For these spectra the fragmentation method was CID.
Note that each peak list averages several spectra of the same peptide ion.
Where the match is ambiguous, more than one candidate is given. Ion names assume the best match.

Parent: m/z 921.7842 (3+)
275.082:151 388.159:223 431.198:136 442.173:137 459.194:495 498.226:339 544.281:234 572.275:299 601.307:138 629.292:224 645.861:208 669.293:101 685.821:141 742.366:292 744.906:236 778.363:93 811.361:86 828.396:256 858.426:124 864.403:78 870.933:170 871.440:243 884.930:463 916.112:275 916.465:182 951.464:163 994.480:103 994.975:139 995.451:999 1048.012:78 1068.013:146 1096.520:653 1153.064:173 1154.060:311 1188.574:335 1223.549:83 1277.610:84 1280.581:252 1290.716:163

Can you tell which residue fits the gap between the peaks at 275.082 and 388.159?
Delta = 113.077; match: leucine or isoleucine (L/I) (residue mass 113.084).

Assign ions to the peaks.
669.293 (y5) | 811.361 (y7 +AA) | 995.451 (y9 +PS) | 498.226 (y9 2+) | 1223.549 (y11 +DI) | 1280.581 (y12 +G) | 994.480 (y18 2+) | 1068.013 (y19 2+ +F) | 1096.520 (y20 2+ +G) | 1153.064 (y21 2+ +L) | 1188.574 (y22 2+ +A) | 275.082 (b3 +C[Carbamidomethyl]GG) | 388.159 (b4 +L) | 459.194 (b5 +A) | 572.275 (b6 +L) | 629.292 (b7 +G) | 685.821 (b13 2+) | 742.366 (b14 2+ +I) | 828.396 (b16 2+ +GD) | 884.930 (b17 2+ +I) | 1048.012 (b21 2+) | 431.198 (a5) | 544.281 (a6) | 601.307 (a7) | 916.112 (precursor-NH3 3+) | 994.975 (y18 2+ isotope)

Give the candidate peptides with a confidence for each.
C[Carbamidomethyl]GGLALGFSWAHLIGDIPSAATC[Carbamidomethyl]FNK [99%]

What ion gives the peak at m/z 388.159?
The signal at m/z 388.159 corresponds to b4, namely the first 4 residues (CGGL), charge 1+.

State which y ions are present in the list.
y5, y7, y9, y11, y12, y18, y19, y20, y21 and y22.